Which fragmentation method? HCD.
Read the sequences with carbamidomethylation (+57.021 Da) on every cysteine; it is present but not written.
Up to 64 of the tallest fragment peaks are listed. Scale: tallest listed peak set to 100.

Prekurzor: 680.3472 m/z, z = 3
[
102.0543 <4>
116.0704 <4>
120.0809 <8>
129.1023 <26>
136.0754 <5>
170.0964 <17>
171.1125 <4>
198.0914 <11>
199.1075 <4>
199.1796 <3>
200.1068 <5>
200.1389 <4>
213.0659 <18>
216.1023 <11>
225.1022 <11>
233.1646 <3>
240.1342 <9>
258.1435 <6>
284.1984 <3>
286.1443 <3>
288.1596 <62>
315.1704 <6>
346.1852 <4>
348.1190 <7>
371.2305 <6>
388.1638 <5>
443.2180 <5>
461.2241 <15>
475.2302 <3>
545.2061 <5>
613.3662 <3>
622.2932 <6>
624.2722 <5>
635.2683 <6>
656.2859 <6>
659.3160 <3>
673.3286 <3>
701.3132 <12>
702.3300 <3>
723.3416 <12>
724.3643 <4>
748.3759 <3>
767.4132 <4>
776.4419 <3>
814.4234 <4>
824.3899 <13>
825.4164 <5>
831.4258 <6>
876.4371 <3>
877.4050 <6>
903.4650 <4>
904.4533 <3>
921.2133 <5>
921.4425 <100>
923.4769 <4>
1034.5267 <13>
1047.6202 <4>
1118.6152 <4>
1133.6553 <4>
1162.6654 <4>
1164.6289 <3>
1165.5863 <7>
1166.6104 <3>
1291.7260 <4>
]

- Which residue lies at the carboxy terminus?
  That is arginine (R).

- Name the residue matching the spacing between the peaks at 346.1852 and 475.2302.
  Measured gap 129.0450 versus residue mass 129.0426: a match to glutamate (E).

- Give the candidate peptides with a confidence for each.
  RWYEIEKIPTTFENGR
Est. probability: 99%
Other contenders: none in contention

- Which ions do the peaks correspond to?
  102.05 -> immonium E, 120.08 -> immonium F, 136.08 -> immonium Y, 346.19 -> y3, 371.23 -> int IEK, 461.22 -> y8^2, 475.23 -> y4, 622.29 -> y5, 723.34 -> y6, 748.38 -> b5, 824.39 -> y7, 904.45 -> b14^2, 921.44 -> y8, 1034.53 -> y9

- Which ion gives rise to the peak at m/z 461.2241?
  The identity of the m/z 461.2241 peak is y8^2: the last 8 residues (PTTFENGR), charge 2+.

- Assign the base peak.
  The annotation at m/z 921.4425 is y8, which stands for the last 8 residues (PTTFENGR), charge 1+.